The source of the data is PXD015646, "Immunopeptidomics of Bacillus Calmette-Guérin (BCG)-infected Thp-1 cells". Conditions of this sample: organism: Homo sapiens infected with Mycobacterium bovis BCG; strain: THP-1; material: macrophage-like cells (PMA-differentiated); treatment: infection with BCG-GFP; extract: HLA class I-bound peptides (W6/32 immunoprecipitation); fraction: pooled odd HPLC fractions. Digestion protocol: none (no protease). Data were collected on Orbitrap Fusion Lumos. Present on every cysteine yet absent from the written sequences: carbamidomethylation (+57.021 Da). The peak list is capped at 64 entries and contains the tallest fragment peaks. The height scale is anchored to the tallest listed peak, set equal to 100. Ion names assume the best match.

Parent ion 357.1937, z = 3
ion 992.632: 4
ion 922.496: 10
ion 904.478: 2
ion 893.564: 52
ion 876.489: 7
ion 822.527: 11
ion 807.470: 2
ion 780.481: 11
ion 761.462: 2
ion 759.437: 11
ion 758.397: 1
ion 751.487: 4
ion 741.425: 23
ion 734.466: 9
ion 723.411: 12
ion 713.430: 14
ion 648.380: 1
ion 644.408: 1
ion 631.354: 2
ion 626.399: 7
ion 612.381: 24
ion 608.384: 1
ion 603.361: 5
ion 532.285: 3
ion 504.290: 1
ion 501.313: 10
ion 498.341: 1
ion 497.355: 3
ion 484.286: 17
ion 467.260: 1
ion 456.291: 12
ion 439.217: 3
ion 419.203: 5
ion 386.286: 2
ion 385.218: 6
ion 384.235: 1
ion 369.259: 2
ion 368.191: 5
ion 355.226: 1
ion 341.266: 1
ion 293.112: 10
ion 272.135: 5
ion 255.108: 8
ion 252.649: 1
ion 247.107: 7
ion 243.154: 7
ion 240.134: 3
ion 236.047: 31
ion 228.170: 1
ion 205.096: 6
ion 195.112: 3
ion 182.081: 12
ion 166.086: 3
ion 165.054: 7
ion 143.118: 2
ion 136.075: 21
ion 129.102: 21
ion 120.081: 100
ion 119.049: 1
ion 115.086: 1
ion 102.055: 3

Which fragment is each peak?
Imm-E: 102.06
Imm-F: 120.08
Imm-Y: 136.08
y1: 182.08
y2-H2O: 293.11
RLV internal: 369.26
DRL internal: 385.22
b3: 419.20
y3: 439.22
DRLV internal: 484.29
RLVK internal: 497.36
a4: 504.29
b4: 532.29
a5: 603.36
b5: 631.35
y6: 807.47
y7-H2O: 904.48
y7: 922.50

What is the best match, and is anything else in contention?
#1 FDRLVKEY (prob. 0.99)

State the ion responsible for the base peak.
At m/z 120.081 the ion is Imm-F, which denotes the immonium ion of phenylalanine.